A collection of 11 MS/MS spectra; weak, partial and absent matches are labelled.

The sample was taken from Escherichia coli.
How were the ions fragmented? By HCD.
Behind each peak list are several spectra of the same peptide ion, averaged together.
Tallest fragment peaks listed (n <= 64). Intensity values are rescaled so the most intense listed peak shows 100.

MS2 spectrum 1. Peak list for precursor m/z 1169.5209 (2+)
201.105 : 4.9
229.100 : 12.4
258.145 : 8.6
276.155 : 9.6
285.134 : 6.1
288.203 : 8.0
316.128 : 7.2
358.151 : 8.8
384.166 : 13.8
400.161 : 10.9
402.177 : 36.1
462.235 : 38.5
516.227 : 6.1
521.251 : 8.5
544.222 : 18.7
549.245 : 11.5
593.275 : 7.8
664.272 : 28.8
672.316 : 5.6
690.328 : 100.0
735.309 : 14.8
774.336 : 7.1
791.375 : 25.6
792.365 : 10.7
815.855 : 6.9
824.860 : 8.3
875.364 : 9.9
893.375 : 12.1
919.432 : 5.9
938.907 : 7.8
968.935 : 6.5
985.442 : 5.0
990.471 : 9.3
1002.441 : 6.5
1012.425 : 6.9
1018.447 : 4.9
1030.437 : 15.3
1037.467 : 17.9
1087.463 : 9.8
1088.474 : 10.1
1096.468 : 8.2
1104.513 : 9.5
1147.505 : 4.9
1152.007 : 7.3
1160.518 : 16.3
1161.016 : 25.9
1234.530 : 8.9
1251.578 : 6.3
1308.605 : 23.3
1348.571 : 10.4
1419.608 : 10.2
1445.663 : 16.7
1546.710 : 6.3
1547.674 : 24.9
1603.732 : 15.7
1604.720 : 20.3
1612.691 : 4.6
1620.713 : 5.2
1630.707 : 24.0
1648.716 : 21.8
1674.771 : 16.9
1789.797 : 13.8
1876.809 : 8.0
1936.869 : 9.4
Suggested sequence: YTHFDAGTHGFNAQTPMWEK
Confidence: 0.99
Alternatives: -
Fragment assignments: y(5) at 690.328 | y(3) at 462.235 | b(3) at 402.177 | b(5) at 664.272 | precursor-NH3++ at 1161.016 | y(6) at 791.375 | b(14) at 1547.674 | b(15)-H2O at 1630.707 | y(11) at 1308.605 | b(15) at 1648.716 | y(14) iso1 at 1604.720 | internal PMWE at 544.222 | y(18)++ at 1037.467 | y(15) at 1674.771 | y(12) at 1445.663 | precursor-H2O++ at 1160.518 | y(14) at 1603.732 | b(9) at 1030.437 | b(6) at 735.309 | y(16) at 1789.797 | b(3)-H2O at 384.166 | internal PM at 229.100 | b(8) at 893.375 | b(4) at 549.245 | internal HFD at 400.161 | y(6) iso1 at 792.365 | b(12) at 1348.571 | b(13) at 1419.608 | b(10) iso1 at 1088.474 | b(8)-H2O at 875.364 | b(10) at 1087.463 | y(2) at 276.155 | y(9) at 1104.513 | y(17) at 1936.869 | y(8) at 990.471 | b(11) at 1234.530 | y(2)-H2O at 258.145 | a(4) at 521.251 | b(15)++ at 824.860 | b(19)++ at 1096.468 | b(17) at 1876.809 | b(17)++ at 938.907 | y(4) at 593.275 | internal WE at 316.128 | b(14)++ at 774.336 | b(15)-H2O++ at 815.855 | b(9)-H2O at 1012.425 | y(17)++ at 968.935 | a(9) at 1002.441 | y(10) at 1251.578 | y(13) at 1546.710 | internal HF at 285.134 | internal TPMW at 516.227 | y(7) at 919.432 | y(5)-H2O at 672.316 | a(15) at 1620.713 | internal PM-CO at 201.105

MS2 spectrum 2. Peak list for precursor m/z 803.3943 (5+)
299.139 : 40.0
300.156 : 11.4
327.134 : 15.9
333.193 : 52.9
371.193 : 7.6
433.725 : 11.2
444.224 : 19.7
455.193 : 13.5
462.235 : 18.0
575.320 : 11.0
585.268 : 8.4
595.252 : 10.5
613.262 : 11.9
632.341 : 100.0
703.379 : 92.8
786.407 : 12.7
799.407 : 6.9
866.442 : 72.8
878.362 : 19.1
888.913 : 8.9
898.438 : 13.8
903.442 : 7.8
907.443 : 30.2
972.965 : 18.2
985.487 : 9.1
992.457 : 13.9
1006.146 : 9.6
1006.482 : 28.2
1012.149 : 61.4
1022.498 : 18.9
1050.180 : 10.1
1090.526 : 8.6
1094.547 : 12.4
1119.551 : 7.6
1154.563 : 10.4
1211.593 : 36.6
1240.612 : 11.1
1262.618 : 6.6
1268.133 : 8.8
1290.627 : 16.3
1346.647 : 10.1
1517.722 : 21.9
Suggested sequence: YYQGTPSPVKHPELTDMVIFRENSEDIYAGIEWK
Confidence: 0.90
Alternatives: -
Fragment assignments: y(5) at 632.341 | y(6) at 703.379 | y(7) at 866.442 | b(26)+++ at 1012.149 | y(2) at 333.193 | a(2) at 299.139 | b(16)++ at 907.443 | b(26)++ at 1517.722 | y(3)-H2O at 444.224 | b(18)++ at 1022.498 | b(17)++ at 972.965 | y(3) at 462.235 | b(2) at 327.134 | b(16)-H2O++ at 898.438 | b(3) at 455.193 | y(9) at 1094.547 | b(5) at 613.262 | internal GIE at 300.156 | y(7)++ at 433.725 | b(11)-H2O at 1240.612 | y(4) at 575.320 | b(5)-H2O at 595.252 | y(16)++ at 985.487 | a(5) at 585.268 | internal AGIE at 371.193 | b(14)++ at 799.407

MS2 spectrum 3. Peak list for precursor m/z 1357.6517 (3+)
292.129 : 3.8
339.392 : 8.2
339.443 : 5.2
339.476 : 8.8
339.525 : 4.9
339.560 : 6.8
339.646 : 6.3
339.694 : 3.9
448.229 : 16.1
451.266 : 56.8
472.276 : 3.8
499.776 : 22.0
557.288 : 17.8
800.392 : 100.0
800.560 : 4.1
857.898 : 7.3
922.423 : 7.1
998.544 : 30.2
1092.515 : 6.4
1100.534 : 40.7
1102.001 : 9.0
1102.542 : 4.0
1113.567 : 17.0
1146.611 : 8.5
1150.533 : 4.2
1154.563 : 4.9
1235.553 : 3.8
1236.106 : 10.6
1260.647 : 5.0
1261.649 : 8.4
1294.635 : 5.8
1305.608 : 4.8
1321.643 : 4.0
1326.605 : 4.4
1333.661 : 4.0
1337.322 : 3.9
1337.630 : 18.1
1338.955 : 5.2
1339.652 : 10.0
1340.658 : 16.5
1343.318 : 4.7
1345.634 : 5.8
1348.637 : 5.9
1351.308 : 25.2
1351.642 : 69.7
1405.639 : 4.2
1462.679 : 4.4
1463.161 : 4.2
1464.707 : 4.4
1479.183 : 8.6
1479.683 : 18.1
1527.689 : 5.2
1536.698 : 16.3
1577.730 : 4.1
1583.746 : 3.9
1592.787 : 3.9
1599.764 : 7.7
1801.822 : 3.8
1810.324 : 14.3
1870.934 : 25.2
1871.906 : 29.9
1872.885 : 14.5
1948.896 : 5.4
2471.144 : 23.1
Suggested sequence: YQRPLFIVEN(+0.98)GFGAYDKVEEDGSINDDYRIDYLR
Confidence: 0.90
Alternatives: -
Fragment assignments: y(13)++ at 800.392 | precursor-H2O+++ at 1351.642 | y(3) at 451.266 | y(18)++ at 1100.534 | y(7) at 998.544 | b(16) at 1871.906 | y(7)++ at 499.776 | b(26)++ at 1479.683 | y(8)++ at 557.288 | y(8) at 1113.567 | b(3) at 448.229 | b(16) iso1 at 1872.885 | b(9) at 1146.611 | b(10) at 1261.649 | y(13) at 1599.764 | y(14)++ at 857.898 | y(15)++ at 922.423 | b(33)++ at 1948.896 | y(26)++ at 1527.689 | y(24)++ at 1405.639 | y(25)++ at 1463.161 | b(31)-H2O++ at 1801.822 | b(2) at 292.129

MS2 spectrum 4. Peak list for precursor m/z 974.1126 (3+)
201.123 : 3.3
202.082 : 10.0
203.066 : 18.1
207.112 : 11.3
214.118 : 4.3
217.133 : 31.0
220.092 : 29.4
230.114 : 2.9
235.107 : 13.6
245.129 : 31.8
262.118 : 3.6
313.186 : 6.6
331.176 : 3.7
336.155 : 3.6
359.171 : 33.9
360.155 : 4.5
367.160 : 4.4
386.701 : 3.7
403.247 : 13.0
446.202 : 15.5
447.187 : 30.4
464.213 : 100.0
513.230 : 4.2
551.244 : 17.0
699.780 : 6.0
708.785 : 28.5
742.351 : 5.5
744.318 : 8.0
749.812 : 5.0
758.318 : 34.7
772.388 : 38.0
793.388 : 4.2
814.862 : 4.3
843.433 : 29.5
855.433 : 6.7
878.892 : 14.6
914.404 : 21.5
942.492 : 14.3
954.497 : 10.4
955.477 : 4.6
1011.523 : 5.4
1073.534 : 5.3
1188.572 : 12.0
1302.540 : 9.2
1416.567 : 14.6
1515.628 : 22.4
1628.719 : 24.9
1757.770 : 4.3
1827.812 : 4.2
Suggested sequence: YATDDN(+0.98)NHEGALNVIQAVLDNTSPFNS
Confidence: 0.45
Alternatives: YATDDNN(+0.98)HEGALNVIQAVLDNTSPFNS (0.40); YATDDNNHEGALN(+0.98)VIQAVLDNTSPFNS (0.05)
Too few site-determining ions to place the modification firmly.
Fragment assignments under the best match: y(4) at 464.213 | b(14)++ at 758.318 | internal PFN at 359.171 | internal PF at 245.129 | internal PF-CO at 217.133 | y(4)-NH3 at 447.187 | y(2) at 220.092 | b(13)++ at 708.785 | b(15) at 1628.719 | b(14) at 1515.628 | b(17)++ at 914.404 | y(2)-NH3 at 203.066 | y(5) at 551.244 | y(4)-H2O at 446.202 | b(13) at 1416.567 | b(16)++ at 878.892 | b(2) at 235.107 | a(2) at 207.112 | y(2)-H2O at 202.082 | internal IQA at 313.186 | b(13)-H2O++ at 699.780 | b(14)-NH3++ at 749.812 | y(3) at 367.160 | internal NV at 214.118 | b(15)++ at 814.862 | b(17) at 1827.812 | b(3) at 336.155 | internal FN at 262.118

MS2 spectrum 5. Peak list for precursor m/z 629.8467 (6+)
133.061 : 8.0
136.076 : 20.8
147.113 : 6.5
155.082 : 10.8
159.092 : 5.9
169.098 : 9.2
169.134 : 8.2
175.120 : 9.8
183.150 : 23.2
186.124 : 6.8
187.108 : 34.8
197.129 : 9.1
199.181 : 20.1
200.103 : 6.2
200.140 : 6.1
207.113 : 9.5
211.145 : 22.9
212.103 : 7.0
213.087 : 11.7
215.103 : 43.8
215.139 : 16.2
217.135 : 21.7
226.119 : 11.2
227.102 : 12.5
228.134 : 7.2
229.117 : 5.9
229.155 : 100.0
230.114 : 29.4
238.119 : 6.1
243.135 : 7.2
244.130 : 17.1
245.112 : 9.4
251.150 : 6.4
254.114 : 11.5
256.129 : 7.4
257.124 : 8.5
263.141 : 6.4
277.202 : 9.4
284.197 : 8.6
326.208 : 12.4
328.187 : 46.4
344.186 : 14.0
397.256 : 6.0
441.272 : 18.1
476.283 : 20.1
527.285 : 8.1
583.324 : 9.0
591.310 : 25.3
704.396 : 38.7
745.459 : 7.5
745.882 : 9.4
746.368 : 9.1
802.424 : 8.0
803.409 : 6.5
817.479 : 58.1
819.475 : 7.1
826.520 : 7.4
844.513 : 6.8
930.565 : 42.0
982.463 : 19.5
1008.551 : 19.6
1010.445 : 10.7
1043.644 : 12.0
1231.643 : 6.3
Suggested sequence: YAGSLGPLLSQQLIAKGVPASLTN(+0.98)GINTPDSQIAHLK
Confidence: 0.50
Alternatives: YAGSLGPLLSQQLIAKGVPASLTNGIN(+0.98)TPDSQIAHLK (0.10)
Too few site-determining ions to place the modification firmly.
Fragment assignments under the best match: Imm-Y at 136.076 | y(9) at 1008.551 | a(2) at 207.113 | y(14)-H2O++ at 745.882 | y(14)-NH3++ at 746.368 | y(1) at 147.113 | y(3) at 397.256

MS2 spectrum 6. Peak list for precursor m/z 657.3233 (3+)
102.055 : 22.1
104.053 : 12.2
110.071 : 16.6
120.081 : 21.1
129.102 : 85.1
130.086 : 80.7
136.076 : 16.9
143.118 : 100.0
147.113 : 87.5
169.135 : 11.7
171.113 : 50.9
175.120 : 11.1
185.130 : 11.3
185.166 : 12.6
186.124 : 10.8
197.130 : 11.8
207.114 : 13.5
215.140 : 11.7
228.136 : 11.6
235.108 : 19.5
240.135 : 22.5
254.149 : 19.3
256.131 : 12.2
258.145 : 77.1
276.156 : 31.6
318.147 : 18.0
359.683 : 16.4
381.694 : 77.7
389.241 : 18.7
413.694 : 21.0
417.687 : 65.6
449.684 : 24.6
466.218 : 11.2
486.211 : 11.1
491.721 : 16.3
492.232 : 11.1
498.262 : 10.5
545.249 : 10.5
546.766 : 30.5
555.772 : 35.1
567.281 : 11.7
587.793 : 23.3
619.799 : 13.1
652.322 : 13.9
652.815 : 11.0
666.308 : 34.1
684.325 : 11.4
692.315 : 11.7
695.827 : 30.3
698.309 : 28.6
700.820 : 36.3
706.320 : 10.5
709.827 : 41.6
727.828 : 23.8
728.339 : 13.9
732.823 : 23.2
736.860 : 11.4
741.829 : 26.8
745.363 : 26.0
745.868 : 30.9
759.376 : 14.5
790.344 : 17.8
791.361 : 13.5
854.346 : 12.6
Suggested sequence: GLM(+15.99)LNVTDPASIESVLEK with a potassium ion in place of a proton (+37.956 Da) (unlocalised)
Confidence: 0.90
Alternatives: -
Fragment assignments: a(2) at 143.118 | y(1) at 147.113 | y(1)-H2O at 129.102 | y(1)-NH3 at 130.086 | y(2)-H2O at 258.145 | b(2) at 171.113 | y(2) at 276.156 | Imm-E at 102.055 | b(3)-CH4SO at 254.149 | y(3) at 389.241 | b(3) at 318.147 | internal PAS at 256.131 | Imm-M at 104.053 | internal PASIE at 498.262

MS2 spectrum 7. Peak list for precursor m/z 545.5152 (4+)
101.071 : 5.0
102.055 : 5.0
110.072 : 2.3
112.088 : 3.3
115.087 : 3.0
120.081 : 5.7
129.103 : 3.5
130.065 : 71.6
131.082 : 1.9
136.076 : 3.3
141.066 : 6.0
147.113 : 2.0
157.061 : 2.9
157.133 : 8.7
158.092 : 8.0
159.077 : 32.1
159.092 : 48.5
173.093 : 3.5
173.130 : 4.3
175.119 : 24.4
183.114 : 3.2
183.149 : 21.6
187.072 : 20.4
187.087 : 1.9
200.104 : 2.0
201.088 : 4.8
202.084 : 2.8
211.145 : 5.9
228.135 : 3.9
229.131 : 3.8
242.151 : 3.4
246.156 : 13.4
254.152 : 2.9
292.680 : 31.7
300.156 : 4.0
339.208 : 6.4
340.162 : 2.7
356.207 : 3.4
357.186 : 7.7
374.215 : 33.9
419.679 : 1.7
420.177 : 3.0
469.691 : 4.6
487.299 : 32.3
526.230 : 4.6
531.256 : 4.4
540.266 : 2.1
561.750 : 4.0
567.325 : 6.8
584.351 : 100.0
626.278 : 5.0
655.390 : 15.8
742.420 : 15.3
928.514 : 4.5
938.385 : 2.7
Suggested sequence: DALNSGDTAALAEWSAPIQAR plus a sodium ion in place of a proton (+21.982 Da), site not determined
Confidence: 0.99
Alternatives: -
Fragment assignments: y(5) at 584.351 | Imm-W at 159.092 | y(3) at 374.215 | y(4) at 487.299 | a(2) at 159.077 | y(5)++ at 292.680 | y(1) at 175.119 | internal PI-CO at 183.149 | b(2) at 187.072 | y(6) at 655.390 | y(7) at 742.420 | y(2) at 246.156 | y(1)-NH3 at 158.092 | y(3)-NH3 at 357.186 | y(5)-NH3 at 567.325 | internal PIQ at 339.208 | internal PI at 211.145 | Imm-E at 102.055 | Imm-Q at 101.071 | internal AE at 201.088 | b(3) at 300.156 | internal LN at 228.135 | y(2)-NH3 at 229.131 | internal TA at 173.093 | internal IQ at 242.151 | y(3)-H2O at 356.207 | Imm-R-NH3 at 112.088 | internal NS at 202.084 | b(10) at 938.385 | internal QA at 200.104

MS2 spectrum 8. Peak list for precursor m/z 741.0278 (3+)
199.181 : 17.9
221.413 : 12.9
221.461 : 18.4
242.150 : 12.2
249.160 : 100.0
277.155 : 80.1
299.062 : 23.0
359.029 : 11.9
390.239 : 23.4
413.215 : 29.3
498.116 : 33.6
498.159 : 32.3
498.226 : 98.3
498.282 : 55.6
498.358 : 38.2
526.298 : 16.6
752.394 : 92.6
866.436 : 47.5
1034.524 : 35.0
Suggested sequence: YLLLQQFS(+79.97)NPANPEIHEK
Confidence: 0.90
Alternatives: -
Fragment assignments: a(2) at 249.160 | y(6) at 752.394 | b(2) at 277.155 | y(7) at 866.436 | y(9) at 1034.524 | y(3) at 413.215 | b(3) at 390.239 | y(4) at 526.298 | internal LQ at 242.150

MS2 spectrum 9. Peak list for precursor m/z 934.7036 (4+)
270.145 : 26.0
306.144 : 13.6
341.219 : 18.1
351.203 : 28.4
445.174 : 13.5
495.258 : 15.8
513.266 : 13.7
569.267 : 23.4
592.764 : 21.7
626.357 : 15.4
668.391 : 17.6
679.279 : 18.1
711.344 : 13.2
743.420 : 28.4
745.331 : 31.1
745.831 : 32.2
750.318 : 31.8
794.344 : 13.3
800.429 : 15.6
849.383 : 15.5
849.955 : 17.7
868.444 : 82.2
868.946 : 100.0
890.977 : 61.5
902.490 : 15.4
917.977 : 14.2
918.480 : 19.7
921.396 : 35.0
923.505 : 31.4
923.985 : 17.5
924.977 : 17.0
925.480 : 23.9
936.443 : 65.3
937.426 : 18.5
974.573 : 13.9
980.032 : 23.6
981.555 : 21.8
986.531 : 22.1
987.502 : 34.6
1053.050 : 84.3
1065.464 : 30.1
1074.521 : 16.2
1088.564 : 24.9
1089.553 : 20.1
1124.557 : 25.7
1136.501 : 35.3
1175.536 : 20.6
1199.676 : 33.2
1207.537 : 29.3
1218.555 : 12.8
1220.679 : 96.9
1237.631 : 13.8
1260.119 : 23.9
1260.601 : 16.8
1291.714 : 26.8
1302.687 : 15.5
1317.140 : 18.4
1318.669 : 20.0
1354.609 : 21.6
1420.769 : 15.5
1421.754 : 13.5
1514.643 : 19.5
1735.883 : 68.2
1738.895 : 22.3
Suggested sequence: YAAPMMQQPAQSN(+0.98)AAAPATVPSMEAPAAAEISGHIVR
Confidence: 0.85
Alternatives: YAAPMMQQPAQ(+0.98)SNAAAPATVPSMEAPAAAEISGHIVR (0.05)
Too few site-determining ions to place the modification firmly.
Fragment assignments under the best match: y(17)++ iso1 at 868.946 | y(12) at 1220.679 | y(17)++ at 868.444 | y(17) at 1735.883 | b(8) at 921.396 | y(13) at 1291.714 | internal PAT at 270.145 | y(26)++ at 1260.119 | y(9) at 981.555 | y(18)++ iso1 at 918.480 | y(6) at 668.391 | y(26)++ iso1 at 1260.601 | y(14) at 1420.769 | y(18)++ at 917.977 | b(3) at 306.144 | internal PSME at 445.174 | y(14) iso1 at 1421.754

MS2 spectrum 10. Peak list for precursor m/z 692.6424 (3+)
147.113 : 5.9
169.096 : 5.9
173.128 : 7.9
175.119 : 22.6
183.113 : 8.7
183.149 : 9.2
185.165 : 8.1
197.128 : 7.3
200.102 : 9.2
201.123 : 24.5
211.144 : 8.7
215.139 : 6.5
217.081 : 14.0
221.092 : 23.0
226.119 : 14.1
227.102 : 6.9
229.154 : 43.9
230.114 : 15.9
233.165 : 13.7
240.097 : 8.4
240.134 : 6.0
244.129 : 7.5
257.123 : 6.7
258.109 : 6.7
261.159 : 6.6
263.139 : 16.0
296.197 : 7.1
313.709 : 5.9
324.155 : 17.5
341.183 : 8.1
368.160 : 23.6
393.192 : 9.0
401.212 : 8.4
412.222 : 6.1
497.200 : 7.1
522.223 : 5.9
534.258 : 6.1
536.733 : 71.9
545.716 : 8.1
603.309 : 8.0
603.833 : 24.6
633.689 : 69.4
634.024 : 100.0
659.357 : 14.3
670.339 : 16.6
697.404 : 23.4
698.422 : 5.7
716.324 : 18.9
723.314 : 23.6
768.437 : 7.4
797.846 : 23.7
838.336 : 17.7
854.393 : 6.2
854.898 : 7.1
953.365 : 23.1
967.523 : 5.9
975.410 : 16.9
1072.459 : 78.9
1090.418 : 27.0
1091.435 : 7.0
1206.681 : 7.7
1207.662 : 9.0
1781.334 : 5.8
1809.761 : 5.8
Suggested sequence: YGFIYVN(+0.98)KHDDGTGDMSR
Confidence: 0.90
Alternatives: -
Fragment assignments: y(10) at 1090.418 | b(3) at 368.160 | y(7) at 723.314 | y(9) at 953.365 | b(2) at 221.092 | y(1) at 175.119 | y(8) at 838.336 | y(3) at 393.192 | y(10)++ at 545.716 | y(10) iso1 at 1091.435

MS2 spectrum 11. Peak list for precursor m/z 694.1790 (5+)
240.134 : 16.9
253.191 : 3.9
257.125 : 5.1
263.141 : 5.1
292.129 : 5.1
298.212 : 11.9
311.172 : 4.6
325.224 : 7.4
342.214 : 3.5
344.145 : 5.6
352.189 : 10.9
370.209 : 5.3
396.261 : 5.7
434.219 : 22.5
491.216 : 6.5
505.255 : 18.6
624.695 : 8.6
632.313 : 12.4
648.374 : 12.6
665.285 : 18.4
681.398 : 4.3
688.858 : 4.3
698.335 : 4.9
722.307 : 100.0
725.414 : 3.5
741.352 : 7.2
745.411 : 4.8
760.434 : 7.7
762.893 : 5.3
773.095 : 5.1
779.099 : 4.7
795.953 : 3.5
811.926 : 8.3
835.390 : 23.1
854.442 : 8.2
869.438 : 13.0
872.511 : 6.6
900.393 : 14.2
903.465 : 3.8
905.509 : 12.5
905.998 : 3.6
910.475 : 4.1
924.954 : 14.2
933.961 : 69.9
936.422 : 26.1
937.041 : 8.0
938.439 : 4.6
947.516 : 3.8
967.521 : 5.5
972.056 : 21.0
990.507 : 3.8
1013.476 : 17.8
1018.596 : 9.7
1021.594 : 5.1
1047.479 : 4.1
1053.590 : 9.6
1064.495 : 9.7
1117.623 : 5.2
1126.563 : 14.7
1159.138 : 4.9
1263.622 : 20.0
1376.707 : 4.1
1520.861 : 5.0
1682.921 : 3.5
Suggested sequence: VVVPAAIAPEINDKIRAIAVQAYQTLGC(+57.02)AGMAR
Confidence: 0.90
Alternatives: -
Fragment assignments: y(7) at 722.307 | y(8) at 835.390 | y(4) at 434.219 | y(5) at 505.255 | y(6) at 665.285 | internal PAA at 240.134 | b(3) at 298.212 | y(10) at 1064.495 | internal AVQA at 370.209 | y(10)-NH3 at 1047.479